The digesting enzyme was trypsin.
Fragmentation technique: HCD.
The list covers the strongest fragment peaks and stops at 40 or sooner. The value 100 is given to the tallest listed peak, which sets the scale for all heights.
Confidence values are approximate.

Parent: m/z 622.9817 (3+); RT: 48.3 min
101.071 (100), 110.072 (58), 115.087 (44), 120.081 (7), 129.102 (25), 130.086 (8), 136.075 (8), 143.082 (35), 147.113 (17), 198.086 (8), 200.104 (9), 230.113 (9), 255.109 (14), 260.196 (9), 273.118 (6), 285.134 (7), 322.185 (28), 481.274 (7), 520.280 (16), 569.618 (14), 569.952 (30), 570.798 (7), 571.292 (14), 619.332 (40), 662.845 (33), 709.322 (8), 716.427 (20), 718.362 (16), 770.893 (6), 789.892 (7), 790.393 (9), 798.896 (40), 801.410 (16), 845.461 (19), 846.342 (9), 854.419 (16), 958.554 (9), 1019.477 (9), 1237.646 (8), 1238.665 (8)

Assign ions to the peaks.
147.113 [y1], 260.196 [y2], 716.427 [y7], 845.461 [y8], 520.280 [y10²⁺], 570.798 [y11²⁺], 1237.646 [y12], 619.332 [y12²⁺], 662.845 [y13²⁺], 798.896 [y16²⁺], 143.082 [b2], 129.102 [y1-H2O], 130.086 [y1-NH3], 718.362 [y14-NH3²⁺], 789.892 [y16-H2O²⁺], 790.393 [y16-NH3²⁺], 854.419 [y17-NH3²⁺], 709.322 [b8-H2O], 115.087 [a2], 200.104 [internal AQ], 255.109 [internal QGS-H2O], 273.118 [internal QGS], 101.071 [Imm-Q], 110.072 [Imm-H]

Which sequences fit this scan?
AAQGSQSPTGHEGGTIQLK - almost certain

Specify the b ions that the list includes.
b2.

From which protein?
Trophinin (TRO, Q12816), residues 149 to 167.

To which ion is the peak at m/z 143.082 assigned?
The ion at m/z 143.082 is b2, corresponding to the first 2 residues (AA), charge 1+.